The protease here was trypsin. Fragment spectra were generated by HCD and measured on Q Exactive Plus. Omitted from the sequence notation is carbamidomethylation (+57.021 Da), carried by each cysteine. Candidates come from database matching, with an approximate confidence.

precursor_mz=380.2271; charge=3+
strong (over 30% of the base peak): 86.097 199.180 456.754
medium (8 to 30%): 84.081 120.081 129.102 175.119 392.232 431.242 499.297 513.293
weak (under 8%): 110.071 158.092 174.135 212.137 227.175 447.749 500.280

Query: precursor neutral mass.
Take the m/z, subtract 1.00728, multiply what remains by 3, and you get 1137.659 Da.

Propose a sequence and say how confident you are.
LIEAGRPVAGR
Assignment confidence: confident

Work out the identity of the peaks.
{"175.12": "y1", "499.30": "y5", "392.23": "y8^2", "456.75": "y9^2", "513.29": "y10^2", "227.18": "b2", "158.09": "y1-17", "447.75": "y9-18^2", "199.18": "a2", "86.10": "immonium L/I"}

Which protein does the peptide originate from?
Beta-lactamase (CCNA_00611, A0A0H3C672), residues 420 to 430.

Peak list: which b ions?
b2.

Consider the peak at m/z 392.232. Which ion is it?
The identity of the m/z 392.232 peak is y8^2: the last 8 residues (AGRPVAGR), charge 2+.

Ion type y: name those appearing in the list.
y1, y5, y8, y9 and y10.